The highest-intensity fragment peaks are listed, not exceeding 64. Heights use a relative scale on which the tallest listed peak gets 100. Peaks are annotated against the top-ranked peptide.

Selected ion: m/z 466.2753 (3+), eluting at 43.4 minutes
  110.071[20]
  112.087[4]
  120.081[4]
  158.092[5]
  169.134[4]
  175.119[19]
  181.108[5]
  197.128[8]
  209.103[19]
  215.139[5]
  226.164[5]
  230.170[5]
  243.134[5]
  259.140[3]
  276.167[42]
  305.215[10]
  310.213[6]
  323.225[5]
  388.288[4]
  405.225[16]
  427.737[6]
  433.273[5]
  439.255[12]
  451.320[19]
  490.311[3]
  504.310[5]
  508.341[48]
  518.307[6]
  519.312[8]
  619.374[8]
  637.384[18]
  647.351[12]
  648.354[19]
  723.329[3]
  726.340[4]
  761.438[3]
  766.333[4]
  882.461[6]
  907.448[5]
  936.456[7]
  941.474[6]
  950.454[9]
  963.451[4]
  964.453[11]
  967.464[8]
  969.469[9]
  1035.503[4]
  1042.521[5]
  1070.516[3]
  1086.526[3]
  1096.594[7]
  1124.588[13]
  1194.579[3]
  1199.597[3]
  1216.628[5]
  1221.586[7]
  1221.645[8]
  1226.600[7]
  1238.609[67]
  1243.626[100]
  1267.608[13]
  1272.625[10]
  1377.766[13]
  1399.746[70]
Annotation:
451.320 → y1+
226.164 → y1++
508.341 → y2+
637.384 → y3+
209.103 → b2+
405.225 → b4+
518.307 → b5+
647.351 → b6+
619.374 → y3-H2O+
181.108 → a2+
490.311 → a5+
310.213 → internal-PVL
439.255 → internal-PVLE
110.071 → imm H
305.215 → intact tag
Candidates, best first:
1. HAPVLELEGK(tmtpro) (confidence 99%)
Mods: a TMTpro tag on K10
Formula: C57[13C]7H106N14[15N]2O18
Mass error: -0.4 ppm
Protein: Adenylyl cyclase-associated protein 2 (Cap2, P52481)
Residues: 321-330
Taxon: Rattus norvegicus
Order not shown by the fragments: H1-A2, P3-V4

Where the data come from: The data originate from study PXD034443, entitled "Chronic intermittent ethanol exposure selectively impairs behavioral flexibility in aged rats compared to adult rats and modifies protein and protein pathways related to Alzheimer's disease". Sample species: Rattus norvegicus. The sample: material: hippocampus; time: young adult (8 weeks old at start); tmt mix: ethanol gavage and water gavage rats; fraction: 15. The proteins were cleaved with trypsin. Instrument = Q Exactive HF.